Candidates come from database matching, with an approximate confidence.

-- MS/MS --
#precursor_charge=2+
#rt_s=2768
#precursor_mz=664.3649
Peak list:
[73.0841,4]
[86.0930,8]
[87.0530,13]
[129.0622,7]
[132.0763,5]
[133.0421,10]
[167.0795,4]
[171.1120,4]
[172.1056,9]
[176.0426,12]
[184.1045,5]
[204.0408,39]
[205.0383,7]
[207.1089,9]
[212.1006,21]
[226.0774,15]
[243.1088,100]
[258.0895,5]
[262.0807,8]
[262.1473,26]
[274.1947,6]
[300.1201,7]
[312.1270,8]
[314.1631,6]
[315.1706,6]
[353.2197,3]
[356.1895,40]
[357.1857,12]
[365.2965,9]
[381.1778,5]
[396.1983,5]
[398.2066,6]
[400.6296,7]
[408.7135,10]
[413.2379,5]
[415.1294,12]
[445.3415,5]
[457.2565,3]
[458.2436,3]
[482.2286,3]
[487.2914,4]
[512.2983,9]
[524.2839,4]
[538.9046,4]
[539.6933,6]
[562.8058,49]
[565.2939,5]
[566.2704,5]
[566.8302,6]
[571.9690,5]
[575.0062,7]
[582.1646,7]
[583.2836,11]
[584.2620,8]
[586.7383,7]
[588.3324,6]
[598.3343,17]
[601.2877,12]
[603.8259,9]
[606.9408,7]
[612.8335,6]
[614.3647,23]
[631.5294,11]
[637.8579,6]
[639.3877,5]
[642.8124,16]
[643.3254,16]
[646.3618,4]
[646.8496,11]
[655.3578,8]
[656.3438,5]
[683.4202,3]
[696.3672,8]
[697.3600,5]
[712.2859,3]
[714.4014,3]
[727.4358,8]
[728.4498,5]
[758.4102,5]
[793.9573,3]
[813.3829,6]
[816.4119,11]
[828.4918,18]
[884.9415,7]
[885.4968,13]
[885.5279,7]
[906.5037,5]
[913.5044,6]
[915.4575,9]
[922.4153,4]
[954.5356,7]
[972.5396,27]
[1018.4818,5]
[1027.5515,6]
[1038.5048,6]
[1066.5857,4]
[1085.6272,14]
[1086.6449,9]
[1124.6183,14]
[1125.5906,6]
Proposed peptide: NQISGTIPAAISR (confidence 90%)
Molecular formula: C56H98N18O19; Share of listed intensity explained: 35%; Bonds covered: 7 of 12; Precursor neutral mass: 1326.715 Da
Explained peaks:
262.15  y2
614.36  y6
727.44  y7
828.49  y8
885.53  y9
972.54  y10
1085.63  y11
243.11  b2
356.19  b3
601.29  b6
1066.59  b11
954.54  y10-H2O
598.33  y12-H2O++
482.23  b5-H2O
583.28  b6-H2O
584.26  b6-NH3
696.37  b7-H2O
697.36  b7-NH3
655.36  parent-H2O++
353.22  internal-IPAA

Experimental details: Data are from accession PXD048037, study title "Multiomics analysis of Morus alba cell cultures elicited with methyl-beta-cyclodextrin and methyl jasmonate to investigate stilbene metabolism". The biological material was derived from Morus alba. Sample details: material: suspension culture cells; extract: total protein, phenol extraction, tryptic digest; time: 72 h. The proteins were cleaved with trypsin. MS2 spectra: CID, acquired on 6550 iFunnel Q-TOF LC/MS.